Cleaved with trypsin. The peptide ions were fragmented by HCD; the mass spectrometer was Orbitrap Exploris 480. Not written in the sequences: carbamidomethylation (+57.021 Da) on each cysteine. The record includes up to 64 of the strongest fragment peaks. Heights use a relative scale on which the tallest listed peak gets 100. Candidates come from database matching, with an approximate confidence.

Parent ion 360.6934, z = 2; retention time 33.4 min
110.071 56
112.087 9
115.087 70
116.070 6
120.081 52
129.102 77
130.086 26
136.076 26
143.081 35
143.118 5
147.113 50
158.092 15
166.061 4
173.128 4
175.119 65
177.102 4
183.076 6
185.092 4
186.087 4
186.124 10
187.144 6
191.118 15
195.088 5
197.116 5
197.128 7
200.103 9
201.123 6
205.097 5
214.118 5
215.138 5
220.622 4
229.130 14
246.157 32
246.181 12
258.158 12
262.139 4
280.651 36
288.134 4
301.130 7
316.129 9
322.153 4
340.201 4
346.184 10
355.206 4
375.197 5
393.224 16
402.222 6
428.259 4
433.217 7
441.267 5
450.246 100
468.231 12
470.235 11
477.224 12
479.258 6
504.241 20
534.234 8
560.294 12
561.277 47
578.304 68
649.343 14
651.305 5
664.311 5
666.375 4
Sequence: AAQGFAR [99%]
Modified residues: none; Theoretical neutral mass: 719.3715 Da; Residues the ladder does not order: none
Interpreted peaks: 112.087 Imm-R-17, 115.087 a2, 120.081 Imm-F, 143.081 b2, 158.092 y1-17, 175.119 y1, 177.102 int(GF-28), 186.087 int(QG), 200.103 int(AQ), 205.097 int(GF), 229.130 y2-17, 246.157 y2, 393.224 y3, 433.217 y4-17, 450.246 y4, 561.277 y5-17, 578.304 y5, 649.343 y6